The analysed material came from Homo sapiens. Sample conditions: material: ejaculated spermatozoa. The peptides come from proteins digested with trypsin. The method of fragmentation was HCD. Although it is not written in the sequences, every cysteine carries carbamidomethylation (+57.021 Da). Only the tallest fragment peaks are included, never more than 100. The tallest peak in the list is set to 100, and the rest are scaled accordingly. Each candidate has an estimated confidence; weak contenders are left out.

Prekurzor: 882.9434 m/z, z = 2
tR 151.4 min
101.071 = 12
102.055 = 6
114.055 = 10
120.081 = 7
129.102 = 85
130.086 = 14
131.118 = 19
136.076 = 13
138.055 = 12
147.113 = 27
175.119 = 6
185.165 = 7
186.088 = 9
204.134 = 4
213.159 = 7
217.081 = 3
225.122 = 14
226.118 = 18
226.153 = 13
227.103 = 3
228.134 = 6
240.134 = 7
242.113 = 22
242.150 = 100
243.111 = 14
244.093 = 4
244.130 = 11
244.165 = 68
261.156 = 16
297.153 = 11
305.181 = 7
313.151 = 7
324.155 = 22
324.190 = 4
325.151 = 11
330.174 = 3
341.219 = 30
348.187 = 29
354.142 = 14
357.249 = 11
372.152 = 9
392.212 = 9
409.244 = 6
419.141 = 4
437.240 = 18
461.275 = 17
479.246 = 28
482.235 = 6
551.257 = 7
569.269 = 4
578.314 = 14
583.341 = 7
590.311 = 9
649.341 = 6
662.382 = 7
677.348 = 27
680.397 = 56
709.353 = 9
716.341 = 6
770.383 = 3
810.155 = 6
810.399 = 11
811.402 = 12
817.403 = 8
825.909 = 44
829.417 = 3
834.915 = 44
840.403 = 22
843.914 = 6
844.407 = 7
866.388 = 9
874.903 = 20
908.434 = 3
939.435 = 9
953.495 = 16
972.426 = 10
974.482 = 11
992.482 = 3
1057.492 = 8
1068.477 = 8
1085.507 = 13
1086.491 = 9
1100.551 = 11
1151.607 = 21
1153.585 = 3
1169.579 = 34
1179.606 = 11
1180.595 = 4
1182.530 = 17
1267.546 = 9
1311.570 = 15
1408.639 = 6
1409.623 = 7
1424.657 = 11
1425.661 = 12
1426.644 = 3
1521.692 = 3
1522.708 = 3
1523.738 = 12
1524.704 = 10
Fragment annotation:
- 147.113: y1 +K
- 204.134: y2 +G
- 305.181: y3 +T
- 392.212: y4 +S
- 479.246: y5 +S
- 578.314: y6 +V
- 709.353: y7 +M
- 810.399: y8 +T
- 939.435: y9 +E
- 1068.477: y10 +E
- 1182.530: y11 +N
- 1311.570: y12 +E
- 1424.657: y13 +L
- 1523.738: y14 +V
- 242.150: b2 +LQ
- 341.219: b3 +V
- 583.341: b5 +LE
- 129.102: y1-H2O
- 130.086: y1-NH3
- 225.122: b2-NH3
- 324.190: b3-NH3
- 101.071: Imm-Q
- 102.055: Imm-E
- 811.402: y8 13C
- 1425.661: y13 13C
Rank 1: LQVLENEETMVSSTGK [90%]
Formula: C73H125N19O29S
Precursor mass error: +6.3 ppm
Share of listed intensity explained: 34%
Bonds covered: 14 of 15
From protein: Androglobin (ADGB, Q8N7X0)
Species: Homo sapiens
Neutral mass: 1763.872 Da